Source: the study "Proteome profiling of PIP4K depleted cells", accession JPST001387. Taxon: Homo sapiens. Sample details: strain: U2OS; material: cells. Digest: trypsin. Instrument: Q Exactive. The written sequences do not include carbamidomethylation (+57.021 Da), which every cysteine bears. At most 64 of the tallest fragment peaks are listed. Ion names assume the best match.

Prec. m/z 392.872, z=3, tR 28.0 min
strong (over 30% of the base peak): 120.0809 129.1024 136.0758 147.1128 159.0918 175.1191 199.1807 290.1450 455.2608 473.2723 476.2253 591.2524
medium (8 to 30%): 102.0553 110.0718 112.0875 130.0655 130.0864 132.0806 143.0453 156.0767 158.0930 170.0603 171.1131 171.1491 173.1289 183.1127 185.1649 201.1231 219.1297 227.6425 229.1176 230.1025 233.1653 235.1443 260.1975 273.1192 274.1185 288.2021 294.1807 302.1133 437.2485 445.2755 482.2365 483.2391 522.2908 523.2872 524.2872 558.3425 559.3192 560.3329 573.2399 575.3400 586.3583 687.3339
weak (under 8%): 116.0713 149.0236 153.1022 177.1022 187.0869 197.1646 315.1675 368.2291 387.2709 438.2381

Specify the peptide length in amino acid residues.
The peptide is 10 residues long.

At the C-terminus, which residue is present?
R, arginine.

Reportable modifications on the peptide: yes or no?
No reportable modification.

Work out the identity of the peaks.
175.12 (y1 +R); 290.15 (y2 +D); 476.23 (y3 +W); 591.25 (y4 +D); 473.27 (b5); 586.36 (b6 +L); 158.09 (y1-NH3); 273.12 (y2-NH3); 230.10 (y3-NH3++); 573.24 (y4-H2O); 368.23 (b4-H2O); 455.26 (b5-H2O); 445.28 (a5); 112.09 (imm(R-NH3)); 159.09 (imm(W))

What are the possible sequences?
* KLGSSLDWDR	99%